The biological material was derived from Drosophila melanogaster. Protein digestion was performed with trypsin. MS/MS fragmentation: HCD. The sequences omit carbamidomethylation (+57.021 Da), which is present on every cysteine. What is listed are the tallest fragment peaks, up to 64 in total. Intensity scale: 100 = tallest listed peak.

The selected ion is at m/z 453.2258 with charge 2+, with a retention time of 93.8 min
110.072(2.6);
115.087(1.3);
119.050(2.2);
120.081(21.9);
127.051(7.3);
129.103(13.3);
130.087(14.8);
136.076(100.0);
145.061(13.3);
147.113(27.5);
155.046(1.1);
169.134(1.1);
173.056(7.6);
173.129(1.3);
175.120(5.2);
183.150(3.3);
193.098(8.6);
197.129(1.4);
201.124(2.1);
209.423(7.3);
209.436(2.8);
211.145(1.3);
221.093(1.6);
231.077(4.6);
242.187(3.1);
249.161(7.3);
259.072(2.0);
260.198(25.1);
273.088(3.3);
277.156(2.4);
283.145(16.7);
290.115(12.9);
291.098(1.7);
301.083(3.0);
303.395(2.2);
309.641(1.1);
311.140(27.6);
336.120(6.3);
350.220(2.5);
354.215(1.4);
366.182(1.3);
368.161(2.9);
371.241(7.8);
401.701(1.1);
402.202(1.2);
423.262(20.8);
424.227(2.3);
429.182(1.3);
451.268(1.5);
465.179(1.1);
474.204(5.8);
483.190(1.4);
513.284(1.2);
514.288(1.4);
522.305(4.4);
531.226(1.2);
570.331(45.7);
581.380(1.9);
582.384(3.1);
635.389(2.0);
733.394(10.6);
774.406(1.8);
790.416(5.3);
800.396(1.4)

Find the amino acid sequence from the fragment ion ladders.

Precursor m/z 453.2258 at 2+ works out to 904.437 Da neutral mass.

Reading from the C-terminal end, the y series starts at water plus a proton (19.018):
y1 147.113: +128.095 = K
y2 260.198: +113.085 = L/I
y3 423.262: +163.064 = Y
y4 570.331: +147.069 = F
y5 733.394: +163.063 = Y
y6 790.416: +57.022 = G
Step from the last y ion to MH+: 115.03 = D

Reading from the N-terminal end, the b series starts at a proton (1.007):
b2 173.056: +172.049 = a gap (could be D + G, in either order)
b3 336.120: +163.064 = Y
b4 483.190: +147.070 = F
Gap between the last b ion and the whole peptide (MH+, less water): 404.24 = a gap (residues unknown)

The matching sequence is DGYFYIK, which has a calculated mass of 904.433 Da. These steps cannot tell L from I.

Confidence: 0.99
Annotation: 136.076 (imm. Y); 570.331 (y(4)); 311.140 (int(YF)); 147.113 (y(1)); 260.198 (y(2)); 120.081 (imm. F); 423.262 (y(3)); 283.145 (int(YF-CO)); 130.087 (y(1)-NH3); 145.061 (a(2)); 129.103 (y(1)-H2O); 733.394 (y(5)); 193.098 (int(GY-CO)); 173.056 (b(2)); 336.120 (b(3)); 474.204 (int(YFY)); 790.416 (y(6)); 242.187 (y(2)-H2O); 368.161 (int(GYF)); 277.156 (y(4)-NH3(2+)); 424.227 (int(FYI)); 221.093 (int(GY)); 483.190 (b(4)); 531.226 (int(GYFY)); 465.179 (b(4)-H2O); 155.046 (b(2)-H2O)